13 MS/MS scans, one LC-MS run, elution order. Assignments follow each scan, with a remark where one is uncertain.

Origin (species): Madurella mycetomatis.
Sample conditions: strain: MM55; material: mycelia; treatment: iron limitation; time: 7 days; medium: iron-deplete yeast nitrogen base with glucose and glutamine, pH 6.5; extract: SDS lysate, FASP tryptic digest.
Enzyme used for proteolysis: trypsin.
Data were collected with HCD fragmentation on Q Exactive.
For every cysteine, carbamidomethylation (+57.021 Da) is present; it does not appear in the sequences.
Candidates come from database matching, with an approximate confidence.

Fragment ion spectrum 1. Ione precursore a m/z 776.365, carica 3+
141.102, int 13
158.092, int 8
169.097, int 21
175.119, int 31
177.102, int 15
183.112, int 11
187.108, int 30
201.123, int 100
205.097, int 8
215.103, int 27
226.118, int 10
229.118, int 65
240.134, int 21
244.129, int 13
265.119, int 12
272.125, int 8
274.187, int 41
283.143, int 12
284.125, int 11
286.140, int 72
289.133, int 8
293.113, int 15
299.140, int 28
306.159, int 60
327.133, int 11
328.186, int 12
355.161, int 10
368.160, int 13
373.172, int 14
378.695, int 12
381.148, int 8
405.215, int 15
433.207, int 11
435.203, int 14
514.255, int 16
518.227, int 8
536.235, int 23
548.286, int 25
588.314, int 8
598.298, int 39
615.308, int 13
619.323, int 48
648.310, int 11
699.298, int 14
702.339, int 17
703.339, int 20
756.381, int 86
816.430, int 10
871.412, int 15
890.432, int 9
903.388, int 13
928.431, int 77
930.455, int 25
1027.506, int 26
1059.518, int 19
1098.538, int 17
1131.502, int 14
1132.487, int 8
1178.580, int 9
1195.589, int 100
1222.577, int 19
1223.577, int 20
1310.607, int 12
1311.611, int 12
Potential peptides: {"DLGFYYEKDPAVGDHALEMR with an M+1 precursor": 0.99}
From protein: Uncharacterized protein (MMYC01_207568, A0A175W0B2); Position in protein: 17-36; Neutral mass: 2326.073 Da (M+1 peak)
Matched peaks: PA-CO internal (141.102); y1-NH3 (158.092); PA internal (169.097); y1 (175.119); GF-CO internal (177.102); a2 (201.123); GF internal (205.097); b2 (229.118); KD internal (244.129); YE-CO internal (265.119); VGD internal (272.125); DPA internal (284.125); b3 (286.140); y2-NH3 (289.133); YE internal (293.113); YY-CO internal (299.140); y2 (306.159); YY internal (327.133); EKD-H2O internal (355.161); GFY internal (368.160); EKD internal (373.172); y6 2+ (378.695); a4 (405.215); b4 (433.207); y3 (435.203); y9 2+ (514.255); YEKD internal (536.235); y4 (548.286); y11 2+ (598.298); y5 (619.323); y6 (756.381); y7 (871.412); y8 (928.431); y9 (1027.506); y10 (1098.538); b9 (1131.502); y11 (1195.589); y12 (1310.607); y12 isotope (1311.611)

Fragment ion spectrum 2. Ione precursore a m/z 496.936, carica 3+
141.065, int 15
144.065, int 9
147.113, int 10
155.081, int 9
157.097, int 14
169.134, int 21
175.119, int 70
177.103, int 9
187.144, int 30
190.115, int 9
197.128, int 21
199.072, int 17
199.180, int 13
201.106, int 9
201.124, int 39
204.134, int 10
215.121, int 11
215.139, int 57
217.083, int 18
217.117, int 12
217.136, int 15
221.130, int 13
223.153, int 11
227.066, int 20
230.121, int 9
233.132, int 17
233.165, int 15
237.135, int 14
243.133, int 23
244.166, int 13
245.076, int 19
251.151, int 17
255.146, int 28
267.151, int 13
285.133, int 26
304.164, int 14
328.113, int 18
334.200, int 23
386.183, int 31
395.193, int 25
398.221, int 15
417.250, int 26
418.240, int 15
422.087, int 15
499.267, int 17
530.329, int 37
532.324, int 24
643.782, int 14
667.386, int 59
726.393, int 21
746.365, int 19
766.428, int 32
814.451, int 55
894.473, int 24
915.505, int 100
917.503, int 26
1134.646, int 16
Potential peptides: {"LEDTITFHLIER with an M+2 precursor": 0.99}
From protein: Chorismate mutase (MMYC01_200144, A0A150ASH4); Position in protein: 26-37; Neutral mass: 1487.786 Da (M+2 peak)
Matched peaks: y1 (175.119); a2 (215.139); b2 (243.133); y2 (304.164); y5 2+ (334.200); TFH internal (386.183); FHL internal (398.221); y3 (417.250); ITFH internal (499.267); y4 (530.329); y5 (667.386); y6 (814.451); y7 (915.505)

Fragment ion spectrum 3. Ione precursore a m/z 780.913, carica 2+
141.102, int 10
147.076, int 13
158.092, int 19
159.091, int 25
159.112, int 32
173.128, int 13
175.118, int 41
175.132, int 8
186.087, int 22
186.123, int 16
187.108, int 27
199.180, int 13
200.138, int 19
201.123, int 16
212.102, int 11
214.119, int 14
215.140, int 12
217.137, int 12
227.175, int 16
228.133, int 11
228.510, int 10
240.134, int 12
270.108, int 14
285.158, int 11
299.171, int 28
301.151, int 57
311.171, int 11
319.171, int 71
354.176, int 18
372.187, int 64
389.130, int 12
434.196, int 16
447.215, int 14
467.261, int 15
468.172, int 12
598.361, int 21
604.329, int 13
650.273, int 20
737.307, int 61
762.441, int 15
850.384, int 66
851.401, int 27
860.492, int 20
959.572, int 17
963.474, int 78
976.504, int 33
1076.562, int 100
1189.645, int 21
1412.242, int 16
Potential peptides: {"SVNAILILSSEDGSR": 0.99}
From protein: Coatomer subunit zeta (MMYC01_204576, A0A175W4R4); Position in protein: 9-23; Neutral mass: 1559.811 Da
Matched peaks: y1-NH3 (158.092); a2 (159.112); LS-CO internal (173.128); y1 (175.118); NA internal (186.087); VN-CO internal (186.123); b2 (187.108); IL-CO internal (199.180); LS internal (201.123); VN internal (214.119); IL internal (227.175); VNA internal (285.158); NAI internal (299.171); b3 (301.151); y3 (319.171); b4-H2O (354.176); b4 (372.187); SEDG internal (389.130); y4 (434.196); b5-H2O (467.261); b6 (598.361); y6 (650.273); y7 (737.307); y8 (850.384); y9 (963.474); y10 (1076.562); y11 (1189.645)

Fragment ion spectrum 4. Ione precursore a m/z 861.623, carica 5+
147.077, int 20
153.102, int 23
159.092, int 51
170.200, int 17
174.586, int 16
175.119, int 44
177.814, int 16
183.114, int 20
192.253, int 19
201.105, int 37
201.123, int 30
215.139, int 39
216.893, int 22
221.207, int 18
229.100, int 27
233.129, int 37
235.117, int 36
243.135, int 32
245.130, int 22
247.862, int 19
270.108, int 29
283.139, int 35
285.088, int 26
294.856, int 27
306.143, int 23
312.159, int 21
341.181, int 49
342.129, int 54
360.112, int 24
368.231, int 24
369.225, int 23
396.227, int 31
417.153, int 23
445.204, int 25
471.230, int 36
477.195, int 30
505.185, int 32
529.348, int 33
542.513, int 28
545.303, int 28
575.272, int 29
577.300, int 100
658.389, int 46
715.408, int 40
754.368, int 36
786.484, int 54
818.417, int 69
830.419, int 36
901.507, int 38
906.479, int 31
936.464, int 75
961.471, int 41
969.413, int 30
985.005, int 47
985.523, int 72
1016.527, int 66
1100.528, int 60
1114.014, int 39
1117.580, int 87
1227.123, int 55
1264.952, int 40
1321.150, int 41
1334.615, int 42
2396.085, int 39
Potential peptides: {"YPEDYPDKAPMLELSTPTNATPHQYLNVTDDKEQLLR with an M+1 precursor": 0.90}
From protein: RWD domain-containing protein 1 (MMYC01_201021, A0A175WD74); Position in protein: 53-89; Neutral mass: 4303.079 Da (M+1 peak)
Matched peaks: y1 (175.119); a2 (233.129); PDK internal (341.181); PED internal (342.129); a4 (477.195); b4 (505.185); y4 (529.348); y5 (658.389); y6 (786.484); y21 3+ (818.417); y7 (901.507); y16 2+ (985.005); y8 (1016.527); y9 (1117.580); y21 2+ (1227.123); y23 2+ (1321.150)

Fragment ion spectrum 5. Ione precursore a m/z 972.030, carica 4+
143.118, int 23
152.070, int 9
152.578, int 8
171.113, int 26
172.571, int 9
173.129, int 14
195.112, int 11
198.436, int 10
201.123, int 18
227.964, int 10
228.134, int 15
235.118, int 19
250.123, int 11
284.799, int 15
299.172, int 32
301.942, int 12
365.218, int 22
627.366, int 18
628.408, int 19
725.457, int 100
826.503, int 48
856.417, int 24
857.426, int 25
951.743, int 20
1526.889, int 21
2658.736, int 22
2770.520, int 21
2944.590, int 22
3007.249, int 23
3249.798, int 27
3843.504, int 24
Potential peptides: {"AVQVGDVEHPTIASLSQLENPRDTSVSIITPPAVTLK with an M+2 precursor": 0.60}
Neutral mass: 3884.091 Da (M+2 peak)
Matched peaks: a2 (143.118); b2 (171.113); b3 (299.172); PPAV internal (365.218); y6 (628.408); y7 (725.457); y8 (826.503)

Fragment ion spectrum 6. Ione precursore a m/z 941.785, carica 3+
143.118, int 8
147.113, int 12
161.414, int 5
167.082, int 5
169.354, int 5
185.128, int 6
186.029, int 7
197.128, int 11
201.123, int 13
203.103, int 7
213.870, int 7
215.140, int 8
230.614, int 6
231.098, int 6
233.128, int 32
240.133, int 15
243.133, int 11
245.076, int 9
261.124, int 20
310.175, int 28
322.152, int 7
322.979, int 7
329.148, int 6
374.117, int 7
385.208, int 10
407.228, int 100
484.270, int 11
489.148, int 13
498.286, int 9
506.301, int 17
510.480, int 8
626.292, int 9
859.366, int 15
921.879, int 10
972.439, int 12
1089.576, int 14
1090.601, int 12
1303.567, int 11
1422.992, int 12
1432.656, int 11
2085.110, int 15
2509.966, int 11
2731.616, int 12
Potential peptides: {"EKEELDDITTELELADEEDVVPYK with an M+1 precursor": 0.90}
From protein: Prefoldin subunit 4 (MMYC01_201968, A0A175WFK7); Position in protein: 47-70; Neutral mass: 2822.333 Da (M+1 peak)
Matched peaks: y1 (147.113); b2-H2O (240.133); y2 (310.175); DEE internal (374.117); y3 (407.228); DEED internal (489.148); y4 (506.301); b7 (859.366)

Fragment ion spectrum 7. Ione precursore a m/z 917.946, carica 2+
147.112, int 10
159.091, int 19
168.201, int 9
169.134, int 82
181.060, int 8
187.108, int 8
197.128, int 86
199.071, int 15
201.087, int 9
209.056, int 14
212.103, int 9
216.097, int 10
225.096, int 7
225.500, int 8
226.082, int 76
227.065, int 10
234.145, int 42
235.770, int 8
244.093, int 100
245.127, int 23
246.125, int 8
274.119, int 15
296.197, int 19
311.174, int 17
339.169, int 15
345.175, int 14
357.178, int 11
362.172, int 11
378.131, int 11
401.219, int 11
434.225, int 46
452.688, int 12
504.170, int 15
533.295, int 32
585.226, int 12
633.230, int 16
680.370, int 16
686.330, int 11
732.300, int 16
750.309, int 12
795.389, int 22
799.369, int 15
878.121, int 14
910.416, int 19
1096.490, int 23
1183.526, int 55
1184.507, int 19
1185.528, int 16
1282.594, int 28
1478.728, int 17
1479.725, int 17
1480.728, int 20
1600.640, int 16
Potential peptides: {"ENLPVVSWDDFVAESK": 0.99}
From protein: Acyl-CoA desaturase (MMYC01_205569, A0A175W122); Position in protein: 344-359; Neutral mass: 1833.877 Da
Matched peaks: y1 (147.112); imm. W (159.091); PV-CO internal (169.134); VS internal (187.108); PV internal (197.128); AE internal (201.087); a2 (216.097); b2-H2O (226.082); b2-NH3 (227.065); y2 (234.145); b2 (244.093); SW-CO internal (246.125); SW internal (274.119); PVV internal (296.197); b3-H2O (339.169); y3-H2O (345.175); b3 (357.178); DFV internal (362.172); DDF internal (378.131); y4 (434.225); SWDD internal (504.170); y5 (533.295); y7 (795.389); y8 (910.416); y9 (1096.490); y10 (1183.526); y11 (1282.594); y13 (1478.728); y13 isotope (1479.725); y13 2nd isotope (1480.728)

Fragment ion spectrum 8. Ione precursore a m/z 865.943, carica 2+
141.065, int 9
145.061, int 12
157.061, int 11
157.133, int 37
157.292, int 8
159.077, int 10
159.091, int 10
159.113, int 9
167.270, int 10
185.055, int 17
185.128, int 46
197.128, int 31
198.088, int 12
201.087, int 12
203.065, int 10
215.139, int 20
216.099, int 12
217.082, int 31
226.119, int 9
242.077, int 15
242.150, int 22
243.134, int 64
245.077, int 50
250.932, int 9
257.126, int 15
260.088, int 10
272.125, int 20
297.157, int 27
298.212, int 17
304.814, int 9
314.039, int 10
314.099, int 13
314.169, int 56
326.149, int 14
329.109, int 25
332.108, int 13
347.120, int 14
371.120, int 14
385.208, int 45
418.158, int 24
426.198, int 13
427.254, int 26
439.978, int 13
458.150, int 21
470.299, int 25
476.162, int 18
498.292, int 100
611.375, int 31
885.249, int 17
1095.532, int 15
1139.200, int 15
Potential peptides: {"AIIEAIQQSVASGSDEL": 0.75}
Neutral mass: 1729.871 Da
Matched peaks: a2 (157.133); b2 (185.128); ASG-H2O internal (198.088); ASG internal (216.099); GSD-H2O internal (242.077); y2-H2O (243.134); GSD internal (260.088); b3 (298.212); SDE-H2O internal (314.099); IEA internal (314.169); SDE internal (332.108); SGSD internal (347.120); b4 (427.254); a5 (470.299); b5 (498.292); b6 (611.375)

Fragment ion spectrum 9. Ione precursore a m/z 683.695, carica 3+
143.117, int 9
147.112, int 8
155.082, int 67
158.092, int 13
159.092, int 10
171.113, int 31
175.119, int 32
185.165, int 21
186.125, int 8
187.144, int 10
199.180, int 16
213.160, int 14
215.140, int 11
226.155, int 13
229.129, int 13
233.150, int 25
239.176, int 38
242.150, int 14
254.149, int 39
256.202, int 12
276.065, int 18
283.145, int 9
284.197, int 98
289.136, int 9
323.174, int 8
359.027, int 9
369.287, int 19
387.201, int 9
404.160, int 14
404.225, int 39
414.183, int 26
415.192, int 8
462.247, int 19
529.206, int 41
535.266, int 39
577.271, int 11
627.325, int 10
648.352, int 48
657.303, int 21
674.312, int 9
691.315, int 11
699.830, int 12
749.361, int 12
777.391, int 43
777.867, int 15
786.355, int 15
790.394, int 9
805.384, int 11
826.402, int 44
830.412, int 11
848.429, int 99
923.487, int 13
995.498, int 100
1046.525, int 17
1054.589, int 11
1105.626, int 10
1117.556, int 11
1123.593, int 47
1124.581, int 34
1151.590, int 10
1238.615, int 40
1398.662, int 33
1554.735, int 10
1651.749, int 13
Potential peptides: {"LGLLPGVCDKFAELMSAAR with an M+1 precursor": 0.99}
From protein: ATP synthase subunit 5, mitochondrial (MMYC01_205535, A0A175VUL2); Position in protein: 128-146; Neutral mass: 2048.063 Da (M+1 peak)
Matched peaks: a2 (143.117); PG internal (155.082); y1-NH3 (158.092); b2 (171.113); y1 (175.119); y2-NH3 (229.129); PGV internal (254.149); a3 (256.202); CD internal (276.065); b3 (284.197); y4-NH3 (387.201); CDK internal (404.160); y4 (404.225); PGVC internal (414.183); PGVCD internal (529.206); y5 (535.266); y6 (648.352); PGVCDK internal (657.303); y12-NH3 2+ (691.315); y12 2+ (699.830); y13 2+ (749.361); y7 (777.391); y14 2+ (777.867); y15 2+ (826.402); y8-H2O (830.412); y8 (848.429); y9 (995.498); y10 (1123.593); y11 (1238.615); y12 (1398.662); y14 (1554.735)

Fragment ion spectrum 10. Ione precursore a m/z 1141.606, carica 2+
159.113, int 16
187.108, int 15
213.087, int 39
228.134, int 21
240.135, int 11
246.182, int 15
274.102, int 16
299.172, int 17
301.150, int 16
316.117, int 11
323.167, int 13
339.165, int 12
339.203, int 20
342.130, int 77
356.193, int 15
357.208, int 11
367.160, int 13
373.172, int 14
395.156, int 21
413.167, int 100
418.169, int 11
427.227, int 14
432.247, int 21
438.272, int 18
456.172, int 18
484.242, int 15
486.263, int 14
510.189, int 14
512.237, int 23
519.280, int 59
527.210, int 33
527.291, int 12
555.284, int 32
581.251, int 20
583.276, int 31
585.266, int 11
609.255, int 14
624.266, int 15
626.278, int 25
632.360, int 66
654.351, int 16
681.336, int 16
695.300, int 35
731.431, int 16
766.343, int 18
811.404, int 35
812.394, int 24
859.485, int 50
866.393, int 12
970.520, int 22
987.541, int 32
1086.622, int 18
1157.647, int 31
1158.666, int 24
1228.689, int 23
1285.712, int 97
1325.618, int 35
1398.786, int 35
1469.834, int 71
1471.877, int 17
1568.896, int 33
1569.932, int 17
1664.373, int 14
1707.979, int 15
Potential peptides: {"SVNPDEAVAIGAAVQGAVLSGEVK with an M+1 precursor": 0.99}
From protein: Iron-sulfur cluster biogenesis chaperone, mitochondrial (MMYC01_204400, A0A175WA11); Position in protein: 401-424; Neutral mass: 2281.197 Da (M+1 peak)
Matched peaks: a2 (159.113); b2 (187.108); PD internal (213.087); VQ internal (228.134); y2 (246.182); SGE internal (274.102); AVQ internal (299.172); b3 (301.150); PDE internal (342.130); AVQG internal (356.193); y3-H2O (357.208); SGEV internal (373.172); PDEA internal (413.167); y4 (432.247); NPDE internal (456.172); PDEAV internal (512.237); y5 (519.280); PDEAVA internal (583.276); b6-H2O (624.266); y6 (632.360); b7-H2O (695.300); y7 (731.431); y9 (859.485); b9-NH3 (866.393); y10-NH3 (970.520); y10 (987.541); y11 (1086.622); y12 (1157.647); y13 (1228.689); y14 (1285.712); y15 (1398.786); y16 (1469.834); y17 (1568.896)

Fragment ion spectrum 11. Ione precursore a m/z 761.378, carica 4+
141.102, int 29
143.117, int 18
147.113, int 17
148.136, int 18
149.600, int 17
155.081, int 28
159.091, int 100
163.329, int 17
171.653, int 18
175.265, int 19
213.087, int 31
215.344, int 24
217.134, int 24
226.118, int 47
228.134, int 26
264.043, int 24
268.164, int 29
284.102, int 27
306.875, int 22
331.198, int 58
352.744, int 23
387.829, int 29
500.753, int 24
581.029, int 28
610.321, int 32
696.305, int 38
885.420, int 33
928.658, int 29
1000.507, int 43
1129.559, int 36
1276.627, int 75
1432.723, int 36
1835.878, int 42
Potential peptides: {"QAIDEAQTILWN[Deamidated]GPAGVFEFDKFASGTK with an M+1 precursor": 0.55}
Neutral mass: 3041.483 Da (M+1 peak)
Matched peaks: y1 (147.113); imm. W (159.091); GPA internal (226.118); AGV internal (228.134); y9 2+ (500.753); y6 (610.321); y9 (1000.507); y10 (1129.559); y11 (1276.627); y13 (1432.723)

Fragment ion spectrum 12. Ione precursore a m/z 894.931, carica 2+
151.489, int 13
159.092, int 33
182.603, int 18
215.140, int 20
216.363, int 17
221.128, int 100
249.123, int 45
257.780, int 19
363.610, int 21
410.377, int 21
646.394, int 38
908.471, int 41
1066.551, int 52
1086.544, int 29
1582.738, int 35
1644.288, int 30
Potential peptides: {"TFLDDMSAFDLTTVGR": 0.85}
From protein: Protein ecm33 (MMYC01_201119, A0A175WE26); Position in protein: 143-158; Neutral mass: 1787.847 Da
Matched peaks: LT internal (215.140); a2 (221.128); b2 (249.123); y6 (646.394); y8 (908.471); y10 (1066.551)

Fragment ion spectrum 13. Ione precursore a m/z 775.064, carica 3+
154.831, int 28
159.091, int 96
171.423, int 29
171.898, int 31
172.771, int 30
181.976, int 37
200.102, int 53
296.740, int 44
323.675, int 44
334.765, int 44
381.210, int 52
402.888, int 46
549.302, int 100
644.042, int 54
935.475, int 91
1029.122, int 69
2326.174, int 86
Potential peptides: {"AGAQIIQVFDSWAGELSPASFK with an M+1 precursor": 0.60}
Neutral mass: 2322.170 Da (M+1 peak)
Matched peaks: imm. W (159.091); b3 (200.102); y3 (381.210); y5 (549.302); y9 (935.475)